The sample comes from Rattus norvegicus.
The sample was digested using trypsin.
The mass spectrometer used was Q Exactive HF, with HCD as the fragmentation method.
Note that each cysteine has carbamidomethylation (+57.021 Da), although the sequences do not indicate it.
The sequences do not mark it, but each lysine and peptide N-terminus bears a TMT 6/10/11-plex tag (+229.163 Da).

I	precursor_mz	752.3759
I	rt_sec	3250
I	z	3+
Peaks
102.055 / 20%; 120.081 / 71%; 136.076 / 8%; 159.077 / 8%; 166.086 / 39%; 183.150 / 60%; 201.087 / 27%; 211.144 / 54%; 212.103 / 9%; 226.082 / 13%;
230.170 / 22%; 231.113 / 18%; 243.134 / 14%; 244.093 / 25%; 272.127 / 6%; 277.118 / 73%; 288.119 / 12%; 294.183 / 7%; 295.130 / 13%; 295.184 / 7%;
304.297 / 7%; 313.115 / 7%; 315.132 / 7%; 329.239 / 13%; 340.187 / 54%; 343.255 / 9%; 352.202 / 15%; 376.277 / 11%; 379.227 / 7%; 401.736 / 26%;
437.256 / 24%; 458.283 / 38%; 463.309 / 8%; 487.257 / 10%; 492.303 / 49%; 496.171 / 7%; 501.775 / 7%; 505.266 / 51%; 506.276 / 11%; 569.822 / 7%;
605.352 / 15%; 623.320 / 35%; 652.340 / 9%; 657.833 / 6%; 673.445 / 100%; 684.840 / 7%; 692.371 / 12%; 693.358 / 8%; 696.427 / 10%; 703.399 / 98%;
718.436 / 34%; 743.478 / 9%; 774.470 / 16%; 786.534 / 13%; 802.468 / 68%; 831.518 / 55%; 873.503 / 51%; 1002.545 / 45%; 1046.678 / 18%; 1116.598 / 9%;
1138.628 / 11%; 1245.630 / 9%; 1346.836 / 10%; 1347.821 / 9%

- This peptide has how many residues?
  Length: 18 residues.

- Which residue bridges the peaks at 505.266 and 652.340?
  A residue mass of 147.068, that of phenylalanine (F), matches the observed gap of 147.074.

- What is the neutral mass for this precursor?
  2254.106 Da = 3 × (m/z − 1.00728).

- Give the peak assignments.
  y(1) +F at 166.086 | y(2) +E at 295.130 | y(4) +PL at 505.266 | y(5) +F at 652.340 | b(1) +V at 329.239 | b(2) +Y at 492.303 | b(4) +PN at 703.399 | b(5) +V at 802.468 | b(6) +A at 873.503 | b(7) +E at 1002.545 | b(8) +N at 1116.598 | b(9) +E at 1245.630 | y(2)-H2O at 277.118 | y(4)-H2O at 487.257 | a(5) at 774.470 | int. SA at 159.077 | int. PL-CO at 183.150 | int. AE at 201.087 | int. PL at 211.144 | int. PN at 212.103 | int. EN-H2O at 226.082 | int. LE at 243.134 | int. EN at 244.093 | int. AEA at 272.127 | int. ESA at 288.119 | int. AEN at 315.132 | int. PLE at 340.187 | E immonium at 102.055 | F immonium at 120.081 | Y immonium at 136.076 | whole tag at 230.170

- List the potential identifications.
  VYPNVAENESAEAFPLEF
Estimated confidence: 0.99

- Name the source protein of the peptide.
  Pro-opiomelanocortin (Pomc, P01194), residues 145 to 162.

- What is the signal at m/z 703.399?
  The peak at m/z 703.399 comes from b(4), that is, the first 4 residues (VYPN), charge 1+.

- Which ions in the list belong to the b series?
  b1, b2, b4, b5, b6, b7, b8 and b9.